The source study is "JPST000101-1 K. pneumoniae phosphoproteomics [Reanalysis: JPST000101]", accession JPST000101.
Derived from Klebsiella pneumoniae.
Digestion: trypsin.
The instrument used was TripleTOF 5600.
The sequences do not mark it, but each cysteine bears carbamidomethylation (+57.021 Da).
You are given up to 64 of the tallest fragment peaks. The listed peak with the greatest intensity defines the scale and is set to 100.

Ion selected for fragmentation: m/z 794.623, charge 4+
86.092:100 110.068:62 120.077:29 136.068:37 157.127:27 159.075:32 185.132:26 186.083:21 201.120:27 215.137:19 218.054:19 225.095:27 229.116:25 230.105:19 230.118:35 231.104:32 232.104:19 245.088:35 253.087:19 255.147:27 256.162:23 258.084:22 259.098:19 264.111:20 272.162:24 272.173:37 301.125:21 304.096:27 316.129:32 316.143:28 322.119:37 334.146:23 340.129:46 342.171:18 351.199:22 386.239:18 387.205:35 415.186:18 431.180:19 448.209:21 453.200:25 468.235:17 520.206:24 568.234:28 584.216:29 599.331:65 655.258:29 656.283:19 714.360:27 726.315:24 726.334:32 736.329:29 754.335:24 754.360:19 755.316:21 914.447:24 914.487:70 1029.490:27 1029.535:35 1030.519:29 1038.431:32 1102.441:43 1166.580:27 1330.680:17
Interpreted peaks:
m/z 272.17: y2
m/z 599.33: y5
m/z 714.36: y6
m/z 914.49: y8
m/z 1029.49: y9
m/z 1166.58: y10
m/z 340.13: b3
m/z 584.22: b5
m/z 655.26: b6
m/z 754.34: b7
m/z 1102.44: b10
m/z 255.15: y2-NH3
m/z 322.12: b3-H2O
m/z 736.33: b7-H2O
m/z 726.33: a7
m/z 272.16: int(GIT)
m/z 431.18: int(DSLD)
Putative peptide: DSHPM[+15.9949]AVMCGITGALAAFYHDSLDVNNPR
Estimated probability: 90%
Mods: oxidation on M5
Theoretical neutral mass: 3174.4321 Da
Matched intensity: 32%
Bond coverage: 11 of 28
Precursor neutral mass: 3174.463 Da
Order not shown by the fragments: D1-H3, P4-M5, M8-G10, I11-Y19, S22-L23, V25-N27, P28-R29